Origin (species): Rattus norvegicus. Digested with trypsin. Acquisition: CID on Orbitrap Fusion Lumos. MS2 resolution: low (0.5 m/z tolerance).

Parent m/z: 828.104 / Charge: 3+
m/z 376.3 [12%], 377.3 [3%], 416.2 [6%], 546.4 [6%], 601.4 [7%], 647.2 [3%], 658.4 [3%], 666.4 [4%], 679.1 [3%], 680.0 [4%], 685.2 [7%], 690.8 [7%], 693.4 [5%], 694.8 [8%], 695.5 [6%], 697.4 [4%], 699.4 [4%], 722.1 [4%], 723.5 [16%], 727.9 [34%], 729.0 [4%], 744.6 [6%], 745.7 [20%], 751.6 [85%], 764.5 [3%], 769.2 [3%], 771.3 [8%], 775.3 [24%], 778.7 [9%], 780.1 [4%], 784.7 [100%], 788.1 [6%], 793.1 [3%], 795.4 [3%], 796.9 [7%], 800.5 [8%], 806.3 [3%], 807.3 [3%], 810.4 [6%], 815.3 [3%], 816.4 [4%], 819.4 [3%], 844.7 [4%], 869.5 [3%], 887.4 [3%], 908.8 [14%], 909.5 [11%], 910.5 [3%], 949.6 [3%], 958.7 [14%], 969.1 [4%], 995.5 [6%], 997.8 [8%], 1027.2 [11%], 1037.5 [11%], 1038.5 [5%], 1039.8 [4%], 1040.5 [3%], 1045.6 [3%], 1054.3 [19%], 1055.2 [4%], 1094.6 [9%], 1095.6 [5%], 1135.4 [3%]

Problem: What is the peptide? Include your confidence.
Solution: [+229.1629]-EELPPISPEHSIEEVHQAVL (99%)

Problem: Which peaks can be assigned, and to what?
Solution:
784.7: b19+++
751.6: b18+++
727.9: b17+++
723.5: b11++
958.7: b15++
908.8: b14++ or b6
1027.2: b16++
1037.5: y9
601.4: b3
788.1: y14++
744.6: y13++
995.5: b7
1038.5: y9 13C
680.0: b10++
666.4: y6

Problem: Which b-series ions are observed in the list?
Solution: b3, b7, b10, b11, b15, b16, b17, b18 and b19.

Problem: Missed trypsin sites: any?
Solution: There are none.

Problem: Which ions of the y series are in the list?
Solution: y6, y9, y13 and y14.